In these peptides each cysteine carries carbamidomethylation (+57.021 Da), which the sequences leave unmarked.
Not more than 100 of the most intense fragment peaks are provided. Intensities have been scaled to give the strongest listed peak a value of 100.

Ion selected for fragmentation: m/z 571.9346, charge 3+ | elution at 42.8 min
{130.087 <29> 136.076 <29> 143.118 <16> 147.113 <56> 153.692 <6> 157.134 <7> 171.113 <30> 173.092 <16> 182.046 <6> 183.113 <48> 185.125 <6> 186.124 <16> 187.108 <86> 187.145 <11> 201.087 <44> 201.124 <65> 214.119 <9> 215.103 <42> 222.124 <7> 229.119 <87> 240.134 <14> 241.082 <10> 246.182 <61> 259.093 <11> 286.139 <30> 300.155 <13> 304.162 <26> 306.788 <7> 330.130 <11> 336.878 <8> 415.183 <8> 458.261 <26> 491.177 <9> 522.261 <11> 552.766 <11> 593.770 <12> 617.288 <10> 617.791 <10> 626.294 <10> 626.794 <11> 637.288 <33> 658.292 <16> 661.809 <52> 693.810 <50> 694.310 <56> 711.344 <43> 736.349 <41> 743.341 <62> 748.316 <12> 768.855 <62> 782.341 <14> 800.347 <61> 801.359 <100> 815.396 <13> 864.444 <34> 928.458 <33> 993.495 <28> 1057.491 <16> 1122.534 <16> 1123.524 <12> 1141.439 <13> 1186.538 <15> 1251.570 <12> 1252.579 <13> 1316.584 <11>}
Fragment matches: y1+ (147.11) | y2+ (246.18) | y4+ (522.26) | y5+ (637.29) | y6+ (800.35) | y8+ (1057.49) | y9+ (1186.54) | y9++ (593.77) | y10++ (658.29) | y11++ (693.81) | y12++ (743.34) | b2+ (229.12) | y1-NH3+ (130.09) | y4-CH4SO+ (458.26) | y6-CH4SO+ (736.35) | y6-H2O+ (782.34) | y7-CH4SO+ (864.44) | y8-CH4SO+ (993.50) | y9-CH4SO+ (1122.53) | y10-CH4SO+ (1251.57) | y10-CH4SO++ (626.29) | y11-CH4SO++ (661.81) | y12-CH4SO++ (711.34) | a2+ (201.12) | internal-DVA (286.14) | internal-VAE (300.16) | internal-AEE (330.13) | internal-DVAE (415.18) | immonium Y (136.08) | y10-CH4SO++ iso1 (626.79) | y11++ iso1 (694.31) | y10-CH4SO+ iso1 (1252.58)
Call: IDVAEEEKYDM(+15.99)EVK
Estimated probability: 99%
Alternative assignments: none
PTMs: oxidation on M11; Calculated mass: 1712.7815 Da; Precursor mass error: +0.3 ppm; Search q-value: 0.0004; Protein: Troponin I, fast skeletal muscle (Tnni2, P13412); Protein positions: 72-85; Order not fixed by the main ion series: I1-D2, E7-K8, M11-E12

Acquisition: organism=Mus musculus. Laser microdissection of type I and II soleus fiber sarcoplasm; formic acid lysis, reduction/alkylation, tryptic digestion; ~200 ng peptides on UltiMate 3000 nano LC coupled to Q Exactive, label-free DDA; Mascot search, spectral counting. Conditions of this sample: material: soleus muscle fiber sarcoplasm, laser-microdissected; extract: tryptic digest. The peptides come from proteins digested with trypsin. Analysis was carried out on Q Exactive.